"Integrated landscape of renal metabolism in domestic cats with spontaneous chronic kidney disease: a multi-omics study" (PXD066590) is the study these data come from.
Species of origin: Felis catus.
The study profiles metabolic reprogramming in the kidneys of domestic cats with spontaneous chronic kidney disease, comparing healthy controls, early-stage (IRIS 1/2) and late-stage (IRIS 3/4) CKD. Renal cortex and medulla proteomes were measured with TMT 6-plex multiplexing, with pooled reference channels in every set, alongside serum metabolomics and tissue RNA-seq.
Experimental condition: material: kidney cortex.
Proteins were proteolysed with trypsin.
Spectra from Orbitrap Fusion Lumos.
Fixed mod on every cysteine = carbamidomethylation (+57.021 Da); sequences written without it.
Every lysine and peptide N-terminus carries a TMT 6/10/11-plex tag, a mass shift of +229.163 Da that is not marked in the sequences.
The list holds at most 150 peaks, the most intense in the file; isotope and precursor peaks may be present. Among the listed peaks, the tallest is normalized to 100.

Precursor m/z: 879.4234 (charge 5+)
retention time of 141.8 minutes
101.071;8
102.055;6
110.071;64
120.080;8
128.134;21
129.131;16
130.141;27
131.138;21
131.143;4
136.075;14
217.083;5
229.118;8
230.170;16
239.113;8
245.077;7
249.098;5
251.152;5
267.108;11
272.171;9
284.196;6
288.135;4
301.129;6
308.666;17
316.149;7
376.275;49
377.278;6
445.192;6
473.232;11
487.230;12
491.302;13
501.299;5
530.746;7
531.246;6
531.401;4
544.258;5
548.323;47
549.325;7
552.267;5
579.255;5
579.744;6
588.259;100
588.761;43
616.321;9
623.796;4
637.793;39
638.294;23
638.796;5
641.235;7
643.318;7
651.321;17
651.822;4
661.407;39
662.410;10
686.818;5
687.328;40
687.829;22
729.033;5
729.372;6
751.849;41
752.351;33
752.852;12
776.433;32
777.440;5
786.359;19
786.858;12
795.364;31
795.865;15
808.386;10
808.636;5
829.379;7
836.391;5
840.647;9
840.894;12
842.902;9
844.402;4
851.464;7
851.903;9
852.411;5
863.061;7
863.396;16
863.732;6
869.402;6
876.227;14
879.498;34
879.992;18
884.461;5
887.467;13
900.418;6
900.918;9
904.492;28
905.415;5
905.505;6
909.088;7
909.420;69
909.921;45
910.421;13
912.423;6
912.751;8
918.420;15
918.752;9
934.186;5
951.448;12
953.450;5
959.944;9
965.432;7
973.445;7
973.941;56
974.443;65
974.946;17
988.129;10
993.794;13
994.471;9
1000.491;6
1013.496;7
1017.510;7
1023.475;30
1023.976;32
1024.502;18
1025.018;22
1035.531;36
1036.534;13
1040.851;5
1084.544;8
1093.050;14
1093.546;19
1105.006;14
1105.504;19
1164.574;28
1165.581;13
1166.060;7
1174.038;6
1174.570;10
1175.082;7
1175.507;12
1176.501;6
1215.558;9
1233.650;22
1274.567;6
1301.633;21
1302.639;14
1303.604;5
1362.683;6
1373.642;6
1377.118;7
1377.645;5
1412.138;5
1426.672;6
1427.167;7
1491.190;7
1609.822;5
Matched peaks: 376.275 = y1 | 491.302 = y2 | 548.323 = y3 | 661.407 = y4 | 776.433 = y5 | 904.492 = y6 | 1035.531 = y7 | 1164.574 = y8 | 1301.633 = y9 | 651.321 = y9^2+ | 1093.050 = y17^2+ | 729.033 = y17^3+ | 1174.570 = y18^2+ | 501.299 = b2 | 251.152 = b2^2+ | 616.321 = b3 | 308.666 = b3^2+ | 844.402 = b5 | 973.445 = b6 | 487.230 = b6^2+ | 530.746 = b7^2+ | 1175.507 = b8 | 588.259 = b8^2+ | 1274.567 = b9 | 637.793 = b9^2+ | 1373.642 = b10 | 687.328 = b10^2+ | 751.849 = b11^2+ | 795.364 = b12^2+ | 851.903 = b13^2+ | 909.420 = b14^2+ | 973.941 = b15^2+ | 1023.475 = b16^2+ | 1105.006 = b17^2+ | 993.794 = b24^3+ | 887.467 = y6-NH3 | 1084.544 = y17-NH3^2+ | 1166.060 = y18-NH3^2+ | 579.255 = b8-H2O^2+ | 579.744 = b8-NH3^2+ | 786.359 = b12-H2O^2+ | 842.902 = b13-H2O^2+ | 900.418 = b14-H2O^2+ | 965.432 = b15-NH3^2+ | 217.083 = internal-ES | 229.118 = internal-VE | 239.113 = internal-HT | 245.077 = internal-DE | 249.098 = internal-HE-H2O | 267.108 = internal-HE | 301.129 = internal-YH | 316.149 = internal-VES | 445.192 = internal-ESLD | 101.071 = Q immonium | 102.055 = E immonium | 110.071 = H immonium | 120.080 = F immonium | 136.075 = Y immonium | 230.170 = whole tag | 128.134 = tag reporter | 129.131 = tag reporter | 130.141 = tag reporter | 131.138 = tag reporter | 131.143 = tag reporter | 377.278 = y1 isotope | 531.246 = b7^2+ isotope | 549.325 = y3 isotope | 588.761 = b8^2+ isotope | 638.294 = b9^2+ isotope | 638.796 = b9^2+ 2nd isotope | 651.822 = y9^2+ isotope | 662.410 = y4 isotope | 687.829 = b10^2+ isotope | 729.372 = y17^3+ isotope | 752.351 = b11^2+ isotope | 752.852 = b11^2+ 2nd isotope | 777.440 = y5 isotope | 786.858 = b12-H2O^2+ isotope | 795.865 = b12^2+ isotope | 852.411 = b13^2+ isotope | 900.918 = b14-H2O^2+ isotope | 909.921 = b14^2+ isotope | 910.421 = b14^2+ 2nd isotope | 974.443 = b15^2+ isotope | 974.946 = b15^2+ 2nd isotope | 1023.976 = b16^2+ isotope | 1036.534 = y7 isotope | 1093.546 = y17^2+ isotope | 1105.504 = b17^2+ isotope | 1165.581 = y8 isotope | 1176.501 = b8 isotope | 1302.639 = y9 isotope
Interpretation: RDDNNESDVVESLDEVYHTGTFVQIHEMQDLGDK
Assignment confidence: 99%
Next best: none
Mods: only the fixed ones; Elemental formula: C181[13C]8H292N48[15N]2O68S; Precursor mass error: -1.2 ppm; Share of listed intensity explained: 77%; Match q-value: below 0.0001; Source protein: Lon protease homolog, mitochondrial (LONP1, A0ABI7ZML1); Observed mass: 4392.081 Da